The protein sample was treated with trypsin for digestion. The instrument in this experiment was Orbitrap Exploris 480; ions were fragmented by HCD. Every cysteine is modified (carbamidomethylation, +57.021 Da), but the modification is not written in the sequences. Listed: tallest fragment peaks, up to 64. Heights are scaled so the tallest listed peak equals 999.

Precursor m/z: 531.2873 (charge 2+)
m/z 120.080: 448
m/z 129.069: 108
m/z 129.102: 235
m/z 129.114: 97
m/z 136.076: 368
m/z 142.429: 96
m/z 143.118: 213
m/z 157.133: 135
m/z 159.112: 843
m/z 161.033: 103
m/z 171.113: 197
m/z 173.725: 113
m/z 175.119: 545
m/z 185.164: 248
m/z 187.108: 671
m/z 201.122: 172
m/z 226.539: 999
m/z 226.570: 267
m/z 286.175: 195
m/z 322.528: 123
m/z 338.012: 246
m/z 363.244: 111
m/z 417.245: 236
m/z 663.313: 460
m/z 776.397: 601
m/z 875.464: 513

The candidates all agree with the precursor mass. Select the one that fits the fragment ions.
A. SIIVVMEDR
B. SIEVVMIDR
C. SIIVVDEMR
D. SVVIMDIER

D, peptide SVVIMDIER.

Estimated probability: 99%
Assignments: {"175.119": "y1", "417.245": "y3", "663.313": "y5", "776.397": "y6", "875.464": "y7", "187.108": "b2", "286.175": "b3", "159.112": "a2", "129.114": "imm R"}